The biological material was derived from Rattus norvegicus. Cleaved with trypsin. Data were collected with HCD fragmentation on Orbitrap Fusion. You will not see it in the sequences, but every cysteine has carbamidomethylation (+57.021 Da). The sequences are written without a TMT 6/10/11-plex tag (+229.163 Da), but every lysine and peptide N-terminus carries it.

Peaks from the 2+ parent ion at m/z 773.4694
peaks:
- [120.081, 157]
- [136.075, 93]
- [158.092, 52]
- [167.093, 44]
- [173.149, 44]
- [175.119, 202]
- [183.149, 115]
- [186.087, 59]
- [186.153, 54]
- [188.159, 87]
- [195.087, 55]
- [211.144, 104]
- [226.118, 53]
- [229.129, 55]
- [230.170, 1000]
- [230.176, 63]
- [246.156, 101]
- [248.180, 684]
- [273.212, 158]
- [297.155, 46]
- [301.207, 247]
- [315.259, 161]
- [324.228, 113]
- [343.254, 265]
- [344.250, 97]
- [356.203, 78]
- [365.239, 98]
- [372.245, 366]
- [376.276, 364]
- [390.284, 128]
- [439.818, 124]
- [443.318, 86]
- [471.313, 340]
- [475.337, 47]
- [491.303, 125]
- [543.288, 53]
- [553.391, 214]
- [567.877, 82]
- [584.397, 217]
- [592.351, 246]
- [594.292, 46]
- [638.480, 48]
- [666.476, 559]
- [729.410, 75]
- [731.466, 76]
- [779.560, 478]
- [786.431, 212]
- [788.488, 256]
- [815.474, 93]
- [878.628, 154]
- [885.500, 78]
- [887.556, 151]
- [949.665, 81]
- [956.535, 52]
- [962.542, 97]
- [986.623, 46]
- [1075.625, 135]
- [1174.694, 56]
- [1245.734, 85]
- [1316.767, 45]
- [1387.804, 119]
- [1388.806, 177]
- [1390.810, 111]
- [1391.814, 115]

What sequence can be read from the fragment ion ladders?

At charge 2+, a precursor m/z of 773.4694 gives a neutral mass of 1544.924 Da.

y ions in order from the C-terminus, measured from water plus a proton (19.018):
y1 175.119: +156.101 = R
y2 246.156: +71.037 = A
y? 815.474: +569.318 = a stretch of undetermined residues
y? 962.542: +147.068 = F
y? 1075.625: +113.083 = L/I
y? 1174.694: +99.069 = V
y? 1245.734: +71.040 = A
MH+ minus the last y ion: 300.20 = A with the terminal +229.16

b ladder, read from the N-terminal end, beginning with a proton (1.007):
b1 301.207: +300.200 = A with the terminal +229.16
b2 372.245: +71.038 = A
b3 471.313: +99.068 = V
b4 584.397: +113.084 = L/I
b5 731.466: +147.069 = F
b6 788.488: +57.022 = G
b7 887.556: +99.068 = V
b8 986.623: +99.067 = V

Across the two ladders, b 986.623 to the complement of y 246.156: 314.16 = a stretch of undetermined residues

Result: AAVLFGVV<gap 314.16>AR, incomplete where a mass is shown. Leu and Ile weigh the same, so both are written L.

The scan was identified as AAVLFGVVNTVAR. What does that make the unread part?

The gap of 314.16 is NTV, calculated 314.159.
Its calculated mass is 1544.924 Da, and the precursor gives 1544.924.

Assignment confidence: almost certain
What each peak is:
230.17 intact tag
372.25 b2
471.31 b3
788.49 b6
301.21 b1
584.40 b4
175.12 y1
273.21 a1
120.08 immonium F
887.56 b7
1075.63 y10
246.16 y2
962.54 y9
344.25 a2
815.47 y8
443.32 a3
1245.73 y12
731.47 b5
1174.69 y11
229.13 y2-NH3
543.29 y5-NH3
158.09 y1-NH3
986.62 b8